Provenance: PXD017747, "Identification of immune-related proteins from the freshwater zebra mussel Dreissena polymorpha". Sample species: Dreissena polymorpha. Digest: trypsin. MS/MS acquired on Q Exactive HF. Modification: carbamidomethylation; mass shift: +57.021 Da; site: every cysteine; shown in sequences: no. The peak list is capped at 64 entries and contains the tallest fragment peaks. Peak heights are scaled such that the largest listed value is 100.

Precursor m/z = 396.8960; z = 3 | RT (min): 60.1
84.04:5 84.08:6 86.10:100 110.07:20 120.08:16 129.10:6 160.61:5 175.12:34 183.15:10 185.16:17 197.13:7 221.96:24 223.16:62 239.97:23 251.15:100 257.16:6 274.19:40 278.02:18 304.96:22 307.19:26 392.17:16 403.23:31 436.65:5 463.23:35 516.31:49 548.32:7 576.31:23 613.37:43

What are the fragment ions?
175.12 → y_1 +R
274.19 → y_2 +V
403.23 → y_3 +E
516.31 → y_4 +L
613.37 → y_5 +P
307.19 → y_5^2
251.15 → b_2 +HL
463.23 → b_4 +PD
576.31 → b_5 +L
257.16 → y_2-NH3
223.16 → a_2
548.32 → a_5
84.04 → imm. E-H2O
86.10 → imm. L/I
110.07 → imm. H

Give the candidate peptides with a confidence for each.
HLPDLPLEVR
Match confidence: secure, 99%
Other contenders: none

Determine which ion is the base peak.
m/z: 86.10 | Ion: imm. L/I | Description: the immonium ion of leucine or isoleucine

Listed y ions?
y1, y2, y3, y4 and y5.

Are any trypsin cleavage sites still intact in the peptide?
No.

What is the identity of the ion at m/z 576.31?
At m/z 576.31: b_5, corresponding to the first 5 residues (HLPDL), charge 1+.